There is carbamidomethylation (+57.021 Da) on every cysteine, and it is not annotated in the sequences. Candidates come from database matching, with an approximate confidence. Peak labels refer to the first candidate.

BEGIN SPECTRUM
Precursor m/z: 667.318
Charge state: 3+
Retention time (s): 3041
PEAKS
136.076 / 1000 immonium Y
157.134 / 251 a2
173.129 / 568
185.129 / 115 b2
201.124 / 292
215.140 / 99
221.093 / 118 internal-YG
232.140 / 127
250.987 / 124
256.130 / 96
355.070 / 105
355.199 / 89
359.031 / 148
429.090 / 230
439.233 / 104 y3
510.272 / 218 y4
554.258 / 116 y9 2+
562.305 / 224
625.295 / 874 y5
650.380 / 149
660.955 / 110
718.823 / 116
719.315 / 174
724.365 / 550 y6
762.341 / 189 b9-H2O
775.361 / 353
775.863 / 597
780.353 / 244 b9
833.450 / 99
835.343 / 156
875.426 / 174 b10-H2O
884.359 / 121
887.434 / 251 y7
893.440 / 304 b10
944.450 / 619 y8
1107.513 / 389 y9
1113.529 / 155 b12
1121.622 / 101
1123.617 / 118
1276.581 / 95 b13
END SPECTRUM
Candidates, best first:
#1 AIGGSGSSYIYGYVDATYR (prob. 0.99)
Chemical formula: C90H130N22O30; Calculated monoisotopic mass: 1998.9323 Da; Bond coverage: 9 of 18; Species: Homo sapiens; Measured neutral mass: 1998.932 Da; Order taken from the database: A1-I2, G3-Y9, T17-R19

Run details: Organism(s): Homo sapiens. Spectra were acquired by HCD fragmentation.